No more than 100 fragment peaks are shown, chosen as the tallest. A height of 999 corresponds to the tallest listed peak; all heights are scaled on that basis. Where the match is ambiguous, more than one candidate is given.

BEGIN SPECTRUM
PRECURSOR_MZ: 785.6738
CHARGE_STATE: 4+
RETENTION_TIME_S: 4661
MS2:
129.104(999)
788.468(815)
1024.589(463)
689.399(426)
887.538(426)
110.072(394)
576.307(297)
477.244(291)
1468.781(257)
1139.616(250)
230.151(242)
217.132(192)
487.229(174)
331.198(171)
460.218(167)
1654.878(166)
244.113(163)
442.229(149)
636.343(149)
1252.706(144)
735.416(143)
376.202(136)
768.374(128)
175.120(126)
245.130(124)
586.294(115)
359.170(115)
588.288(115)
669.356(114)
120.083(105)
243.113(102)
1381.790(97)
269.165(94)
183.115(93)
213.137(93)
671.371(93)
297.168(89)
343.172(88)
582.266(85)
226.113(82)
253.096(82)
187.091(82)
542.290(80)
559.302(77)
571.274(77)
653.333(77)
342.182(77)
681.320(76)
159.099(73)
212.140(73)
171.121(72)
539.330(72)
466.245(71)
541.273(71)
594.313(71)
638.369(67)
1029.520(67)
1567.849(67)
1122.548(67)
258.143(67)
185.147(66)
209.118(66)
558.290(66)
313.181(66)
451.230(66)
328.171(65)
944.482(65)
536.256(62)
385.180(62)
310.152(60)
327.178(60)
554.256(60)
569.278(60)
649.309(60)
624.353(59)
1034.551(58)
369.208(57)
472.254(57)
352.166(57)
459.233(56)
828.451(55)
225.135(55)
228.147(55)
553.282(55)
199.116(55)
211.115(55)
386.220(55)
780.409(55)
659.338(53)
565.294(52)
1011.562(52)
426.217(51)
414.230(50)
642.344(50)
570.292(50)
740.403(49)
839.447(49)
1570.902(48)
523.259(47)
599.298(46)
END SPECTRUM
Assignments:
y(1): 175.120
y(5): 477.244
y(6): 576.307
y(7): 689.399
y(8): 788.468
y(9): 887.538
y(10): 1024.589
y(11): 1139.616
y(12): 1252.706
y(14): 1468.781
y(15): 1567.849
y(16): 1654.878
b(2): 230.151
b(3): 331.198
b(18)++: 944.482
y(5)-H2O: 459.233
y(5)-NH3: 460.218
y(8)-NH3++: 386.220
b(2)-H2O: 212.140
b(5)-NH3: 558.290
internal PF: 245.130
internal DH: 253.096
internal PFN: 359.170
internal DHVV: 451.230
internal PFNQ: 487.229
immonium H: 110.072
immonium F: 120.083
Putative peptide: TKTPFNQVVKDAGVSVSEIDHVVLVGGSTR [probable]
Calculated mass: 3138.6673 Da; Cleavages seen: 14 of 29; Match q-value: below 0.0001; Protein's organism: Corynebacterium glutamicum; Observed mass: 3138.666 Da

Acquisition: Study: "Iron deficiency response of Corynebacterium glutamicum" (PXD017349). The sample under study is from Corynebacterium glutamicum ATCC 13032. The study examines how the soil bacterium Corynebacterium glutamicum adjusts its proteome to iron limitation during growth in glucose minimal medium. Wild-type cells were grown with regular (36 µM) or low (1 µM) iron in biological triplicates, with technical replicates, and harvested in late exponential phase. They were analysed by shotgun nanoLC-MS/MS and SWATH-MS quantification. Experimental condition: strain: ATCC 13032; genotype: wild type; material: cells; medium: glucose minimal medium; time: late exponential phase; treatment: regular iron; dose: 36 µM iron. Protein cleavage by trypsin. Acquired on TripleTOF 6600.